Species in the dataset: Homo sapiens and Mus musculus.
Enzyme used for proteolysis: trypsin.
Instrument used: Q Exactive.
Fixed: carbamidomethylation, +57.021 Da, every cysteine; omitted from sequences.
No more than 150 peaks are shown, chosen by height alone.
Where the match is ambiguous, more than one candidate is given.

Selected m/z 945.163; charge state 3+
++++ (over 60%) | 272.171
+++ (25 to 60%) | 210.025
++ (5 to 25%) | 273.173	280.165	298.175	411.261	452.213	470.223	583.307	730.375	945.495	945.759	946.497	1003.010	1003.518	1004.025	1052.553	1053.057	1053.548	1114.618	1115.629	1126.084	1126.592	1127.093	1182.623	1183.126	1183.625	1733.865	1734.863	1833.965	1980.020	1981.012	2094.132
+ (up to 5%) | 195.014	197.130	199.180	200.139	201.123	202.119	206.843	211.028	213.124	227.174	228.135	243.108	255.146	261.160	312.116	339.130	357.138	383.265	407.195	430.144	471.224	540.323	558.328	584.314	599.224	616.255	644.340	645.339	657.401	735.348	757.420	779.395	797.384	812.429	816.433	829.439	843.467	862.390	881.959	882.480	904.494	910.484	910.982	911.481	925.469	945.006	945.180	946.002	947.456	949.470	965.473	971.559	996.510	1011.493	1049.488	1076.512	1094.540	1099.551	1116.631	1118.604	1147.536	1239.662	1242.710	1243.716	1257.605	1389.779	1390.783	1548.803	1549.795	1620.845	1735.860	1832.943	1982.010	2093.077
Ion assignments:
272.171 y2 +PR
644.340 y6
757.420 y7 +L
904.494 y8 +F
1114.618 y10 +PI
1242.710 y11 +K
1389.779 y12 +F
816.433 y14(2+) +NQ
881.959 y15(2+) +M
910.484 y16(2+) +G
1003.010 y18(2+) +NA
1052.553 y19(2+) +V
1126.084 y20(2+) +F
1182.623 y21(2+) +L
357.138 b4
470.223 b5 +L
583.307 b6 +L
730.375 b7 +F
829.439 b8 +V
255.146 y2-NH3
339.130 b4-H2O
452.213 b5-H2O
925.469 b9-H2O
996.510 b10-H2O
199.180 int LL-CO
201.123 int SL
227.174 int LL
243.108 int NQ
261.160 int LF
280.165 int PSL-H2O
298.175 int PSL
411.261 int PSLL
558.328 int PSLLF
273.173 y2+i
471.224 b5+i
584.314 b6+i
645.339 y6+i
910.982 y16(2+)+i
911.481 y16(2+)+2i
1003.518 y18(2+)+i
1004.025 y18(2+)+2i
1053.057 y19(2+)+i
1115.629 y10+i
1116.631 y10+2i
1126.592 y20(2+)+i
1127.093 y20(2+)+2i
1183.126 y21(2+)+i
1183.625 y21(2+)+2i
1243.716 y11+i
1390.783 y12+i
Putative peptide: GDPSLLFVNAGMNQFKPIFLGTVDPR [99%]
Matched intensity: 64% | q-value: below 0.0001